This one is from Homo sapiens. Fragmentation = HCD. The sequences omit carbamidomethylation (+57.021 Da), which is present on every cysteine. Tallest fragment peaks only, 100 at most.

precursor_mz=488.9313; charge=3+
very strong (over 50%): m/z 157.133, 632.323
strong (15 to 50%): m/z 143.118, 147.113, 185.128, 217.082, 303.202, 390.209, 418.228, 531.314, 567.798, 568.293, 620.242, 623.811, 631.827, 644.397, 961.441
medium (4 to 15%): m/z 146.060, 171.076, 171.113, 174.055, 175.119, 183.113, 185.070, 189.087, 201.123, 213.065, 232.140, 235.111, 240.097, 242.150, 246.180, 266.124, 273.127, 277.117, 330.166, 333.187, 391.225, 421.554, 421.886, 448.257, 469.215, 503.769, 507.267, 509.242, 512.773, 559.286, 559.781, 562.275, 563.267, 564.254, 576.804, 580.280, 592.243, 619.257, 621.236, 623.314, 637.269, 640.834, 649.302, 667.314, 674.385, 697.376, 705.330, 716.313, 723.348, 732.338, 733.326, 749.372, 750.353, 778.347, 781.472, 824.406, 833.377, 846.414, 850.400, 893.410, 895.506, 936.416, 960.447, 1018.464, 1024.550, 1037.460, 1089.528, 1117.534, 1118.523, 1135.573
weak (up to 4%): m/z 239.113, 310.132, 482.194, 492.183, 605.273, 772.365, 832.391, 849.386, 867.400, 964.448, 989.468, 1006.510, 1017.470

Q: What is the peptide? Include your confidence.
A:
1. ALQQENHIIDGVK (prob. 99%)

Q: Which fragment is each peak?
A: y1 at 147.113, y2 at 246.180, y3 at 303.202, y4 at 418.228, y5 at 531.314, y6 at 644.397, y8 at 895.506, y8 2+ at 448.257, y9 at 1024.550, y9 2+ at 512.773, y10 2+ at 576.804, y11 2+ at 640.834, y12 2+ at 697.376, b2 at 185.128, y9-H2O 2+ at 503.769, y10-NH3 at 1135.573, y10-H2O 2+ at 567.798, y10-NH3 2+ at 568.293, y11-H2O 2+ at 631.827, y11-NH3 2+ at 632.323, a2 at 157.133, internal-LQ at 242.150

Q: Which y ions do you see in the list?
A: y1, y2, y3, y4, y5, y6, y8, y9, y10, y11 and y12.

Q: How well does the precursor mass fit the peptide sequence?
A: The mass error is -0.8 ppm, as the calculated m/z is 488.9317.

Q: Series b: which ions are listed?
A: b2.